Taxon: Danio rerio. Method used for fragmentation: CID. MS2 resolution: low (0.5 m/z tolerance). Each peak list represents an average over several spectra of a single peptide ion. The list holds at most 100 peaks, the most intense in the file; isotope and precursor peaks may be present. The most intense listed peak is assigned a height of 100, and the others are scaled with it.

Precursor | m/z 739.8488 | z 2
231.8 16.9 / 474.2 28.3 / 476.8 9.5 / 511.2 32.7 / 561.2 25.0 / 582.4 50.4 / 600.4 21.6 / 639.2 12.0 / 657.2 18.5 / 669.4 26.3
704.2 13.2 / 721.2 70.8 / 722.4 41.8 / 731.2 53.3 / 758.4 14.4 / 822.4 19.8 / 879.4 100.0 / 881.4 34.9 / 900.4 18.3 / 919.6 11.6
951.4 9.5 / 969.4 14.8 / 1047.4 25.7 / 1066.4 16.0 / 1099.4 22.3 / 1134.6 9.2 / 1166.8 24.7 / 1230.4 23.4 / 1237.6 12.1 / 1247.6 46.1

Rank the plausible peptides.
* AAVATDAGTC(+57.02)SEIGR (confidence 0.99)

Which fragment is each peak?
474.2 → y4
561.2 → y5
721.2 → y6
822.4 → y7
879.4 → y8
1166.8 → y11
1237.6 → y12
600.4 → b7
657.2 → b8
758.4 → b9
1134.6 → b12
1247.6 → b13
1047.4 → y10-H2O
511.2 → b6-H2O
582.4 → b7-H2O
639.2 → b8-H2O
900.4 → b10-H2O
704.2 → y14(2+) or y6-NH3
731.2 → precursor-H2O(2+)

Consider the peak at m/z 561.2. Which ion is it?
The identity of the m/z 561.2 peak is y5: the last 5 residues (SEIGR), charge 1+.